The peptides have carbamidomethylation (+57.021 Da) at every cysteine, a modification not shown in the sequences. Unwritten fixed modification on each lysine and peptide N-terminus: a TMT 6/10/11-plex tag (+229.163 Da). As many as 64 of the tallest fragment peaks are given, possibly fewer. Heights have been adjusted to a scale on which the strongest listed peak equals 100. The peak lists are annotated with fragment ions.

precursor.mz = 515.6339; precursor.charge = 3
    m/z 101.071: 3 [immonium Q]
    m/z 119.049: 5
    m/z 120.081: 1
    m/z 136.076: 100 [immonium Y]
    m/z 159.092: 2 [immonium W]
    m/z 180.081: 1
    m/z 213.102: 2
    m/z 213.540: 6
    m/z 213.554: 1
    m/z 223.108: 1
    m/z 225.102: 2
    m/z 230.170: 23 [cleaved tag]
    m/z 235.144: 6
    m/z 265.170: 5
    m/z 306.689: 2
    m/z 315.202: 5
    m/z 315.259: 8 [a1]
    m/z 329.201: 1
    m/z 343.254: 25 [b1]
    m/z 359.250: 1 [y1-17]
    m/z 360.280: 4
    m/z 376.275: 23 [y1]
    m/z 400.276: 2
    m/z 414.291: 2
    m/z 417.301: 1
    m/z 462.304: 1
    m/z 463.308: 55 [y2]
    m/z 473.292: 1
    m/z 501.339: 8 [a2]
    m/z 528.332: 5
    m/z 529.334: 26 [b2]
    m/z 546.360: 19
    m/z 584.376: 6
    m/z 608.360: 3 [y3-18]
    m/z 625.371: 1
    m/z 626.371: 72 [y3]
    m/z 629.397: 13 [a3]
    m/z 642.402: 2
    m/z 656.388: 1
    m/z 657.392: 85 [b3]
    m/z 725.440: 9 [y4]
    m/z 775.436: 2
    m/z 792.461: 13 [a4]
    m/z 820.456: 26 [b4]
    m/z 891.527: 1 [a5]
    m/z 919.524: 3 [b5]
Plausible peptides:
1. IWQYVYSK	secure, 99%
PTMs: only the fixed ones
Calculated monoisotopic mass: 1543.8804 Da
Mass error: -0.4 ppm
Intensity explained: 86%
Bonds covered: 7 of 7
Residues whose order the peaks leave open: none

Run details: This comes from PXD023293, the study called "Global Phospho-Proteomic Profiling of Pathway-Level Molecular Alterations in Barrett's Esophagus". Taxonomy: Homo sapiens. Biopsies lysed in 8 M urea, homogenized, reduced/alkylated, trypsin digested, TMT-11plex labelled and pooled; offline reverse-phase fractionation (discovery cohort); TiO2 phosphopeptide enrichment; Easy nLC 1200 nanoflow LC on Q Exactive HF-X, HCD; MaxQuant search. Protein digestion was performed with trypsin. MS/MS acquired on Q Exactive HF-X. Fragments with a clear isotope pattern were recalculated as singly charged ions.